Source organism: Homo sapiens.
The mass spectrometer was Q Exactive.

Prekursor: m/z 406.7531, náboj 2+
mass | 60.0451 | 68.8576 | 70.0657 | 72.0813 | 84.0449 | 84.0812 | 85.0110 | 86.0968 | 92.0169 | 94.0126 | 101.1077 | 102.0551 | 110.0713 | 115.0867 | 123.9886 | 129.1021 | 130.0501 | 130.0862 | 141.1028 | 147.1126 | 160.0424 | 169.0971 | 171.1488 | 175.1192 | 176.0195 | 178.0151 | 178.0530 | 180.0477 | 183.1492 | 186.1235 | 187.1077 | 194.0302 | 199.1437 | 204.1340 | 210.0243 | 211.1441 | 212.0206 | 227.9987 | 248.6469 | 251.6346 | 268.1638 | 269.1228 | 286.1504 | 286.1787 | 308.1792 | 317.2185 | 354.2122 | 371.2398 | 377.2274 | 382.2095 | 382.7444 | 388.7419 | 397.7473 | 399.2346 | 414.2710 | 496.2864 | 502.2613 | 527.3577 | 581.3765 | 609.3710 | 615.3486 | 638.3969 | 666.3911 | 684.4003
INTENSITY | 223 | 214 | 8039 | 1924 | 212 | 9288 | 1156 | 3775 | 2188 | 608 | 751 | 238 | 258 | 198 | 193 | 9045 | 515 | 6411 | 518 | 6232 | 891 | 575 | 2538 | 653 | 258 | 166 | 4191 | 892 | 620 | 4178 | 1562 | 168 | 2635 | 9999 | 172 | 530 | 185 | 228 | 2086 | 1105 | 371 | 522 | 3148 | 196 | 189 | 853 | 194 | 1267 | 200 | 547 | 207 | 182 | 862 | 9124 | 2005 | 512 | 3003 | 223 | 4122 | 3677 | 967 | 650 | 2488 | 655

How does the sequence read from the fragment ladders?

Since the precursor at m/z 406.7531 has charge 2+, its neutral mass is 811.492 Da.

Starting from water plus a proton (19.018), the y series reads from the C-terminus:
y1 147.1126: +128.0948 = K
y2 204.1340: +57.0214 = G
y3 317.2185: +113.0845 = L/I
y4 414.2710: +97.0525 = P
y5 527.3577: +113.0867 = L/I
What remains between the final y ion and the whole peptide (MH+)? 285.14 = a gap consistent with E + R, or V + W

The b-ion series, read from the N-terminus, with a start of 1.007 (one proton):
b1 130.0501: +129.0428 = a gap consistent with E
b2 286.1504: +156.1003 = R
b3 399.2346: +113.0842 = L/I
b4 496.2864: +97.0518 = P
b5 609.3710: +113.0846 = L/I
b6 666.3911: +57.0201 = G
Delta (MH+ - H2O - last b): 128.10 = K

So far the sequence reads (129.0428 Da)RLPLGK, with masses in place of the unread parts. Mass does not tell L from I, so L stands for either.

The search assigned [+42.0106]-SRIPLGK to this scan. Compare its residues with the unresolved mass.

[+42.0106]-S weighs 129.043, for the gap of 129.0428.
The peptide's calculated mass is 811.492 Da.

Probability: 0.99
Fragment matches:
- imm S, 60.0451
- imm P, 70.0657
- imm K-NH3, 84.0812
- imm L/I, 86.0968
- imm K, 101.1077
- a1+, 102.0551
- y1-H2O+, 129.1021
- b1+, 130.0501
- y1-NH3+, 130.0862
- y1+, 147.1126
- int. IP-CO, 183.1492
- y2-H2O+, 186.1235
- y2-NH3+, 187.1077
- y2+, 204.1340
- int. IP, 211.1441
- b4++, 248.6469
- int. PLG, 268.1638
- b2-NH3+, 269.1228
- b2+, 286.1504
- y3+, 317.2185
- a3+, 371.2398
- b3-NH3+, 382.2095
- parent-H2O++, 397.7473
- b3+, 399.2346
- y4+, 414.2710
- b4+, 496.2864
- y5+, 527.3577
- a5+, 581.3765
- b5+, 609.3710
- a6+, 638.3969
- b6+, 666.3911